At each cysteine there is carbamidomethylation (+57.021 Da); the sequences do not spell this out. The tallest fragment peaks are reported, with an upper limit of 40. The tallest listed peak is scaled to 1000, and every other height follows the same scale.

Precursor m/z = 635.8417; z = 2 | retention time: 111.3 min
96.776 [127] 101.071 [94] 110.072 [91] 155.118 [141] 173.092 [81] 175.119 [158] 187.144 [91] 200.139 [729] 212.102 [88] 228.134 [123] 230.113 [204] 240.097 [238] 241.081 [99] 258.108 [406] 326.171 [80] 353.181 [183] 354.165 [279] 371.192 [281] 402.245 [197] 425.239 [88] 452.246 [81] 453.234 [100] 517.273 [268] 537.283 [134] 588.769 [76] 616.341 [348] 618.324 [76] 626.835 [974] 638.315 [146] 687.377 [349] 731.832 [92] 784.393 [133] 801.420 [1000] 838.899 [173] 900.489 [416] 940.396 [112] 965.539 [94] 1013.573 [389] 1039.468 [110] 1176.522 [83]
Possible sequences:
- QELVNAVDQVR (99%)
Mass error: +0.9 ppm
Cleavages seen: 8 of 10
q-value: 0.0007
Residues the ladder does not order: Q1-E2, Q9-V10
Peak assignments: 101.07: a(1), 175.12: y(1), 200.14: internal-QV-28, 228.13: internal-QV, 230.11: a(2), 240.10: b(2)-18, 241.08: b(2)-17, 258.11: b(2), 353.18: b(3)-18, 354.17: b(3)-17, 371.19: b(3), 402.25: y(3), 452.25: b(4)-18, 453.23: b(4)-17, 517.27: y(4), 616.34: y(5), 626.84: p-18(2+), 638.32: b(6)-17, 687.38: y(6), 784.39: y(7)-17, 801.42: y(7), 900.49: y(8), 1013.57: y(9)

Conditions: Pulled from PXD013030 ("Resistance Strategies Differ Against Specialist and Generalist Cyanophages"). Cleavage enzyme: trypsin. How were the spectra acquired? On Q Exactive, using HCD.